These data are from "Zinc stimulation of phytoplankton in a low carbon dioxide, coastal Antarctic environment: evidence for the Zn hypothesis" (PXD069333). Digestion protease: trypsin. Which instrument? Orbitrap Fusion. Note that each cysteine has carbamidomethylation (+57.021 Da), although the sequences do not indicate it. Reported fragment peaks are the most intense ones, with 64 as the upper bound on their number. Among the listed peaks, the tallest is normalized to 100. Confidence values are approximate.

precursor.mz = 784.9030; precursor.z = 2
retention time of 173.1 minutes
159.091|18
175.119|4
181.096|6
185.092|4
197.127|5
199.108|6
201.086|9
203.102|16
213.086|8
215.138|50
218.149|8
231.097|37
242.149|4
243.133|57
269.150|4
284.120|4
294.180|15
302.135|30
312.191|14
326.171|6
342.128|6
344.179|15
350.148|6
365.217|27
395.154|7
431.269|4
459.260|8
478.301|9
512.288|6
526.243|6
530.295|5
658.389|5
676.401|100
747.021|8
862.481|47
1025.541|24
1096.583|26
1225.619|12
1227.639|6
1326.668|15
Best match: IETEAYWPTLFAK [confident]
Elemental formula: C76H109N15O21; Calculated mass: 1567.7922 Da; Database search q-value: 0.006
Interpreted peaks: {"y6": 676.401, "b2": 243.133, "a2": 215.138, "y7": 862.481, "int ET": 231.097, "int TEA": 302.135, "y3": 365.217, "y9": 1096.583, "y8": 1025.541, "Imm-W": 159.091, "int ET-CO": 203.102, "int PTL-H2O": 294.180, "y11": 1326.668, "b3": 344.179, "int PTL": 312.191, "y10": 1225.619, "int EA": 201.086, "y4": 478.301, "int ET-H2O": 213.086, "int PTLF": 459.260, "y2": 218.149, "int PT-H2O": 181.096, "b3-H2O": 326.171, "int PT": 199.108, "int YW": 350.148, "int PTLFA": 530.295, "y6-H2O": 658.389}